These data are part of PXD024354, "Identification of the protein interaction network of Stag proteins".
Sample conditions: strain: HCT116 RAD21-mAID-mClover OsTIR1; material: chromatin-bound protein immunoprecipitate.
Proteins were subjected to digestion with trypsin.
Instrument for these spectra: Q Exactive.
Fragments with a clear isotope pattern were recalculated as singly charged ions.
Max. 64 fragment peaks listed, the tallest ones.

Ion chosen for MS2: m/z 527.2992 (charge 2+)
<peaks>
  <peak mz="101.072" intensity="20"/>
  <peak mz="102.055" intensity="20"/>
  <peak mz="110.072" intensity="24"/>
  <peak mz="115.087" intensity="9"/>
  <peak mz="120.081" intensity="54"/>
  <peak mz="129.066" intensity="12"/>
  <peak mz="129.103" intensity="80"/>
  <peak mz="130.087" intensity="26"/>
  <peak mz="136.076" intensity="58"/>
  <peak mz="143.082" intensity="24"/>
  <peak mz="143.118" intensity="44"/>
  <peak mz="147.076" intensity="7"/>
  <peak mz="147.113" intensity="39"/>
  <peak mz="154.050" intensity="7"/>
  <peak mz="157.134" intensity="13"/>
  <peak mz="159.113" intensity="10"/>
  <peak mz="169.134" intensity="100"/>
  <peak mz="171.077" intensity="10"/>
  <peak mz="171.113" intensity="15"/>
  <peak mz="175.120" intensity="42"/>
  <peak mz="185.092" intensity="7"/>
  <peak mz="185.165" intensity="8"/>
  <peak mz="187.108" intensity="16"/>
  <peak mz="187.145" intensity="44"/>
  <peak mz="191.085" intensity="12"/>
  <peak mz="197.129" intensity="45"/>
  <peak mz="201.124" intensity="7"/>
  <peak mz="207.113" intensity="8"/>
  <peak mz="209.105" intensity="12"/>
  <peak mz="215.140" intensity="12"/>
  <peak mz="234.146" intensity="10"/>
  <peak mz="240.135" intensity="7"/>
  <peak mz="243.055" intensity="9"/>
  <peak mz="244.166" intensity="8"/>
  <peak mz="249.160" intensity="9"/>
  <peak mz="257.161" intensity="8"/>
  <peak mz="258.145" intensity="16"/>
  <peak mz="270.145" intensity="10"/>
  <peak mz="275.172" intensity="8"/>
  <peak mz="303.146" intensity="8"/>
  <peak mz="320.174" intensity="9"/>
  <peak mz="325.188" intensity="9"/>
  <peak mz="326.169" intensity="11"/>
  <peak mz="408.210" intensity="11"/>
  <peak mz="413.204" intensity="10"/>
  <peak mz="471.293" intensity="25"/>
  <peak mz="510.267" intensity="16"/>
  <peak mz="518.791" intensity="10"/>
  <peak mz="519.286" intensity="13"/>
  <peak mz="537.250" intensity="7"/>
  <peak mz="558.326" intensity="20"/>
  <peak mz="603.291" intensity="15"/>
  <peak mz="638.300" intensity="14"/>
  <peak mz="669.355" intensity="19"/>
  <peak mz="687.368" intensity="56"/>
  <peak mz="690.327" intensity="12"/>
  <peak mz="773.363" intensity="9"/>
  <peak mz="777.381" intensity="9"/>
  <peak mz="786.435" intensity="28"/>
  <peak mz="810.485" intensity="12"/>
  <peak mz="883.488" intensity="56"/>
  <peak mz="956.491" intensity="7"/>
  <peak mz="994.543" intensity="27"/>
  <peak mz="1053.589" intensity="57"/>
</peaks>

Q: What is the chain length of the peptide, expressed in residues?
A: Its length is 10 residues.

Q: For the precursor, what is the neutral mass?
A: Neutral mass = 2 × (m/z − 1.00728) = 1052.584 Da.

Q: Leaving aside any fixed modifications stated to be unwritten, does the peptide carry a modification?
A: None to report.

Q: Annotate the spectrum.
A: y1 +K = 147.113; y2 +Q = 275.172; y4 +PV = 471.293; y5 +S = 558.326; y6 +E = 687.368; y7 +V = 786.435; y8 +P = 883.488; b2 +AV = 171.113; y1-H2O = 129.103; y1-NH3 = 130.087; y2-H2O = 257.161; y2-NH3 = 258.145; y6-H2O = 669.355; a2 = 143.118; parent-NH3^2 = 518.791; parent = 1053.589; int. PVQ = 325.188; int. PVE = 326.169; int. PVES = 413.204; Q immonium = 101.072; E immonium = 102.055

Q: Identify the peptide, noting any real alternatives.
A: AVPVESPVQK
How sure: confident
Other possibilities: n/a

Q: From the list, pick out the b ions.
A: b2.